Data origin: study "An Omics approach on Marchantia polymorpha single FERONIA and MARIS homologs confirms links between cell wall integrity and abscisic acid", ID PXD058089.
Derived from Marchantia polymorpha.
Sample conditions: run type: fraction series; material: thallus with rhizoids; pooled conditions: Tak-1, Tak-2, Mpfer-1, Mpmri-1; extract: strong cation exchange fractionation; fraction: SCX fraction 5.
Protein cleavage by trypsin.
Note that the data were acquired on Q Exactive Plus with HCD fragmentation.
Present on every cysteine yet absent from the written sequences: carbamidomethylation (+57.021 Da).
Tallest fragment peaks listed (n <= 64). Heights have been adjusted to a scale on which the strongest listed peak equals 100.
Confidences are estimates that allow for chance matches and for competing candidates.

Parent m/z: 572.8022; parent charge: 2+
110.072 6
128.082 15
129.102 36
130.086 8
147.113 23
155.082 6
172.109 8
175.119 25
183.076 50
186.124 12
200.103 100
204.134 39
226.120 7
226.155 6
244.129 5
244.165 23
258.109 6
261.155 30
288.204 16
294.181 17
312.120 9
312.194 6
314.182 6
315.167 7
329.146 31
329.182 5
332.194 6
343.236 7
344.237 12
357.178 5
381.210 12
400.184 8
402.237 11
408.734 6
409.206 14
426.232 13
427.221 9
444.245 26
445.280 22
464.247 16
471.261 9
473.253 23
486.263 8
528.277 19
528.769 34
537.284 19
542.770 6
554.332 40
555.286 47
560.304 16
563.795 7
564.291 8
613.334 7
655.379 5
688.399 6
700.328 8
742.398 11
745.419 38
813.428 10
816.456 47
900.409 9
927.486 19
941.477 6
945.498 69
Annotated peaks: 147.113 = y(1)+, 204.134 = y(2)+, 332.194 = y(3)+, 445.280 = y(4)+, 560.304 = y(5)+, 688.399 = y(6)+, 745.419 = y(7)+, 816.456 = y(8)+, 408.734 = y(8)++, 945.498 = y(9)+, 473.253 = y(9)++, 537.284 = y(10)++, 200.103 = b(2)+, 329.146 = b(3)+, 400.184 = b(4)+, 700.328 = b(7)+, 941.477 = b(9)+, 129.102 = y(1)-H2O+, 130.086 = y(1)-NH3+, 186.124 = y(2)-H2O+, 314.182 = y(3)-H2O+, 315.167 = y(3)-NH3+, 927.486 = y(9)-H2O+, 464.247 = y(9)-H2O++, 528.277 = y(10)-H2O++, 528.769 = y(10)-NH3++, 183.076 = b(2)-NH3+, 312.120 = b(3)-NH3+, 172.109 = a(2)+, 563.795 = precursor-H2O++, 564.291 = precursor-NH3++, 244.129 = int(KD), 258.109 = int(QE), 357.178 = int(DLQ)
Rank 1: AQEAGKDLQGK [near certain]
Modifications: none
Formula: C47H81N15O18
Monoisotopic mass: 1143.5884 Da
Precursor mass error: +1.3 ppm
Intensity explained: 63%
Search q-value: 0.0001
Species: Marchantia polymorpha